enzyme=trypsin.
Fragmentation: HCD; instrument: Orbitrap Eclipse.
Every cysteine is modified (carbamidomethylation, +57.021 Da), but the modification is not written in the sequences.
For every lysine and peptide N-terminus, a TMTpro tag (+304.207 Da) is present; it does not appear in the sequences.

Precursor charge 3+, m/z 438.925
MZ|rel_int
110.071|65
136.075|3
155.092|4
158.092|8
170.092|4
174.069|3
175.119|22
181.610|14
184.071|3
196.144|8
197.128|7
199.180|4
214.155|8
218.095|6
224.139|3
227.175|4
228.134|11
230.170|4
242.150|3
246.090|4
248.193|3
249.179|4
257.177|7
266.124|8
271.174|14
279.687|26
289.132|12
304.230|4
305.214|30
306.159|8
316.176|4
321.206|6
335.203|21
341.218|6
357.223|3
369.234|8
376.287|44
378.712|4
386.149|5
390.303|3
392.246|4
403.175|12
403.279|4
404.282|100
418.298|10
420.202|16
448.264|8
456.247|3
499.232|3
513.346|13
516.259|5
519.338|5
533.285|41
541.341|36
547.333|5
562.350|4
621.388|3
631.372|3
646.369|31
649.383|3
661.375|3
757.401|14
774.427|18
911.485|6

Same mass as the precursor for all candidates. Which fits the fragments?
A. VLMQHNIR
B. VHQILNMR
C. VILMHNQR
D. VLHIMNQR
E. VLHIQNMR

Answer B: VHQILNMR. Ion types: b and y; matched: 4 for A, 12 for B, 4 for C, 4 for D and 6 for E.

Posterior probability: 99%
Labelled peaks:
ion	m/z
imm(H)	110.071
y1-17	158.092
y1	175.119
int IL-28	199.180
int QI-28	214.155
int NM-28	218.095
int IL	227.175
int LN	228.134
int QI	242.150
int NM	246.090
int HQ	266.124
b2^2	271.174
y2-17	289.132
cleaved tag	305.214
y2	306.159
b3^2	335.203
int ILN	341.218
a1	376.287
y3-17	403.175
b1	404.282
y3	420.202
y7^2	456.247
a2	513.346
y4-17	516.259
y4	533.285
b2	541.341
y5	646.369
y6-17	757.401
y6	774.427
y7	911.485